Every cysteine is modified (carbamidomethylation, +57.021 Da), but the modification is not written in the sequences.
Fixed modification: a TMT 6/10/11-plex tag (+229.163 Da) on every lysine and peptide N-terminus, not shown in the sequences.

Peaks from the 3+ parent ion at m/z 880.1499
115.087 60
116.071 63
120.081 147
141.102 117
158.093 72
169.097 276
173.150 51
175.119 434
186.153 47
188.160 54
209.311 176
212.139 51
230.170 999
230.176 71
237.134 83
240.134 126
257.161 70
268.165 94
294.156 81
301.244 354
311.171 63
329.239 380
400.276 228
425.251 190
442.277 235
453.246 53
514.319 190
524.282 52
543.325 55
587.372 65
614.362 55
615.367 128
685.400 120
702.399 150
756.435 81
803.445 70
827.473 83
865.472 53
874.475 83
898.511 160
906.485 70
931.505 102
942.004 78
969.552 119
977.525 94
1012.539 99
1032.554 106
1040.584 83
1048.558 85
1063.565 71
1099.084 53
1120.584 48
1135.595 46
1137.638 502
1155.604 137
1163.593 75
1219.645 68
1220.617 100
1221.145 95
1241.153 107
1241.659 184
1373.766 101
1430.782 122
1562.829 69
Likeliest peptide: VANTSTQTMGPR(+28.03)PAAAAAAATPAVR
Posterior probability: 0.85
Modifications: dimethylation on R12
Monoisotopic mass: 2637.4224 Da
Precursor error: +2.1 ppm
Matched intensity: 78%
Bonds covered: 21 of 24
Order not fixed by the main ion series: P11-R12, P22-V24
What each peak is: int(PA-CO) 141.102 | y1-NH3+ 158.093 | int(PA) 169.097 | y1+ 175.119 | cleaved tag 230.170 | int(PAA) 240.134 | y2-NH3+ 257.161 | int(PAV) 268.165 | a1+ 301.244 | int(PAAA) 311.171 | b1+ 329.239 | b2+ 400.276 | y4-NH3+ 425.251 | y4+ 442.277 | int(PAAAAA) 453.246 | b3+ 514.319 | y5+ 543.325 | a4+ 587.372 | y6+ 614.362 | b4+ 615.367 | y7+ 685.400 | b5+ 702.399 | y8+ 756.435 | b6+ 803.445 | y9+ 827.473 | prec-NH3+++ 874.475 | y10+ 898.511 | b16++ 906.485 | b7+ 931.505 | b17++ 942.004 | y11+ 969.552 | b18++ 977.525 | y21++ 1012.539 | b8+ 1032.554 | y12+ 1040.584 | b20++ 1048.558 | b21++ 1099.084 | a9+ 1135.595 | y13+ 1137.638 | y24++ 1155.604 | b9+ 1163.593 | b10+ 1220.617

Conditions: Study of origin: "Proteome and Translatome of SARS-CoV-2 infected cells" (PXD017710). Sample species: Homo sapiens. Sample conditions: run type: fraction series; material: cells; fraction: 7. The peptides result from digestion with trypsin. MS/MS on Q Exactive HF, fragmentation by HCD.